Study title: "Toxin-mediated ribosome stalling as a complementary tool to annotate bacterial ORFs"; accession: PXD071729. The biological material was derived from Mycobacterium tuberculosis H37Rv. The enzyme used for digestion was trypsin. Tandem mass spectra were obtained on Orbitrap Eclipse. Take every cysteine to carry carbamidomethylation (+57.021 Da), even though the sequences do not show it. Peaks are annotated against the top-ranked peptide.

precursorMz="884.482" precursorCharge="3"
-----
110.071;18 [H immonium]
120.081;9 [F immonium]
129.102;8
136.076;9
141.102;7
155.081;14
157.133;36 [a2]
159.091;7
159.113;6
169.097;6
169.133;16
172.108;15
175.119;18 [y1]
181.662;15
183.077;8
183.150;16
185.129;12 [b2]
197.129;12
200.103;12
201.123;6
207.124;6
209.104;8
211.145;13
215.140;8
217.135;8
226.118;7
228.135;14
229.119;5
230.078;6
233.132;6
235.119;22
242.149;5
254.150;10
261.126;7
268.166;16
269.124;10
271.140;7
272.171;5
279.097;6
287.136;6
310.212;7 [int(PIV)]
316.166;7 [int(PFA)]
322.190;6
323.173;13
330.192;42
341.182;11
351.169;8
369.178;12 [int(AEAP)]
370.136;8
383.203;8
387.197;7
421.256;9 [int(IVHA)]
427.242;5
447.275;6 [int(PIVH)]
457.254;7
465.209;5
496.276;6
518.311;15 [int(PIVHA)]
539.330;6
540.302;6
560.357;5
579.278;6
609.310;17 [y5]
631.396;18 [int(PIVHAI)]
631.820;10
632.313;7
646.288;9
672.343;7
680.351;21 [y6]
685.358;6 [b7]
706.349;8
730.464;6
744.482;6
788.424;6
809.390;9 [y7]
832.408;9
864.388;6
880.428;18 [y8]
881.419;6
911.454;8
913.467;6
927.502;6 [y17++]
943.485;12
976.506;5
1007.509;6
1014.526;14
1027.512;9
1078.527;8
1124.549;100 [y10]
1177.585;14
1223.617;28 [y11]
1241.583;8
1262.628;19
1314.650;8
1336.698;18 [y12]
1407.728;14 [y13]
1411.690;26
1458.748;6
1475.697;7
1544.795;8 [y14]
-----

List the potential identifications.
ALNDGTILPIVHAIVPFAEAPEAHR [0.99]

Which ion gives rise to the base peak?
The ion y10 accounts for m/z 1124.549: the last 10 residues (PFAEAPEAHR), charge 1+.

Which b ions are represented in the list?
b2 and b7.

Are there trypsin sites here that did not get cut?
Missed cleavages: none.